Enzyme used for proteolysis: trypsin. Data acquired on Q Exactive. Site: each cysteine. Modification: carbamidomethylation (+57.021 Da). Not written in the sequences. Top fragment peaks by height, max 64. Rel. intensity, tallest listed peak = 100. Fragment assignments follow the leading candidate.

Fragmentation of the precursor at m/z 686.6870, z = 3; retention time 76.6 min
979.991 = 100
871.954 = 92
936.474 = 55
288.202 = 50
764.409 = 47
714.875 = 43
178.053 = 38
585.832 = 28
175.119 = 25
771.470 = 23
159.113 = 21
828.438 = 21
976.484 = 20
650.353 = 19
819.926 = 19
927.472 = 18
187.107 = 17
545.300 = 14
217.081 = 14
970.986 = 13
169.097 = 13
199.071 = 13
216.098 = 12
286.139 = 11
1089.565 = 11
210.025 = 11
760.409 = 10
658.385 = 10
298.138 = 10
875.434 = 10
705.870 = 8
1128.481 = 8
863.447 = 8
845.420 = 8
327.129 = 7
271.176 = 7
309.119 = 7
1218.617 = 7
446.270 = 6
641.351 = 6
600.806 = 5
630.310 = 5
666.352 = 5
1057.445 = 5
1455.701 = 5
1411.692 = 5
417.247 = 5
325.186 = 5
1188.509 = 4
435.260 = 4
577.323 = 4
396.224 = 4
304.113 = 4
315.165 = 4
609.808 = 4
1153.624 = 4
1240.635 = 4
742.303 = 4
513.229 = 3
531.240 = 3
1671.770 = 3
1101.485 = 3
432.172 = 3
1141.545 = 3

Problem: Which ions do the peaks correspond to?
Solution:
  175.12 y1 +R
  288.20 y2 +L
  417.25 y3 +E
  545.30 y4 +Q
  658.39 y5 +L
  771.47 y6 +L
  585.83 y9++ +QRD
  650.35 y10++ +E
  714.88 y11++ +E
  764.41 y12++ +V
  828.44 y13++ +Q
  871.95 y14++ +S
  936.47 y15++ +E
  979.99 y16++ +S
  187.11 b2 +VS
  531.24 b5 +ESQ
  630.31 b6 +V
  271.18 y2-NH3
  1153.62 y9-NH3
  577.32 y9-NH3++
  705.87 y11-H2O++
  819.93 y13-NH3++
  863.45 y14-NH3++
  927.47 y15-H2O++
  970.99 y16-H2O++
  169.10 b2-H2O
  298.14 b3-H2O
  513.23 b5-H2O
  159.11 a2
  199.07 internal SE-H2O
  216.10 internal SQ
  217.08 internal SE
  304.11 internal SES
  315.17 internal SQV
  432.17 internal SESQ

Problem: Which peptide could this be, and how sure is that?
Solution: {"VSESQVEEQRDLLQELR": "99%"}